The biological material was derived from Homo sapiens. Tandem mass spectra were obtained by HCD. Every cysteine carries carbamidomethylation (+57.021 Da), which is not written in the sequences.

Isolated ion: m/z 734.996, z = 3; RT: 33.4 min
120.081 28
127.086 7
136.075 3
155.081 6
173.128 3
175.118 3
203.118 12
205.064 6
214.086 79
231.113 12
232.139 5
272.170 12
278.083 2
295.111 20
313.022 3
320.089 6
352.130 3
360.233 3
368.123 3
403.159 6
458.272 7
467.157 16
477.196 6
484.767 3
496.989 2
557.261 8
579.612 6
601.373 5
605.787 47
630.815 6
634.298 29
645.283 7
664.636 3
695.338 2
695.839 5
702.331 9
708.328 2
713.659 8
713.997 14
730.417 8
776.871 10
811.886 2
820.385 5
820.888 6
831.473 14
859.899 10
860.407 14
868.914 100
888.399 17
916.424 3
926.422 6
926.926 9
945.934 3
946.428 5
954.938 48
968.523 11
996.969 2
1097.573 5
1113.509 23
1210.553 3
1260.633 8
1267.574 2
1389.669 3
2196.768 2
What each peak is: 601.373 -> y5, 730.417 -> y6 +E, 831.473 -> y7 +T, 968.523 -> y8 +H, 484.767 -> y8^2, 1097.573 -> y9 +E, 1260.633 -> y10 +Y, 630.815 -> y10^2, 1389.669 -> y11 +E, 695.338 -> y11^2, 776.871 -> y12^2 +Y, 820.385 -> y13^2 +S, 868.914 -> y14^2 +P, 926.422 -> y15^2 +D, 954.938 -> y16^2 +G, 295.111 -> b2 +FM[+15.9949], 352.130 -> b3 +G, 467.157 -> b4 +D, 811.886 -> y13-NH3^2, 859.899 -> y14-H2O^2, 860.407 -> y14-NH3^2, 945.934 -> y16-H2O^2, 946.428 -> y16-NH3^2, 231.113 -> b2-CH4SO, 713.659 -> prec-CH4SO^3, 205.064 -> internal-M[+15.9949]G, 320.089 -> internal-M[+15.9949]GD, 120.081 -> immonium F, 136.075 -> immonium Y, 713.997 -> prec-CH4SO^3 M+1, 820.888 -> y13^2 M+1, 926.926 -> y15^2 M+1
Best candidate: FM[+15.9949]GDPSYEYEHTELQKVN
Match confidence: probable, 90%
PTMs: oxidation on M2; Formula: C97H139N23O34S; Calculated mass: 2201.9576 Da; Backbone bonds with an ion: 12 of 17; Source protein: Radial spoke head protein 9 homolog (RSPH9, Q9H1X1); Protein's organism: Homo sapiens; Neutral mass: 2201.966 Da; Stretches of unproven order: F1-M2, L14-N18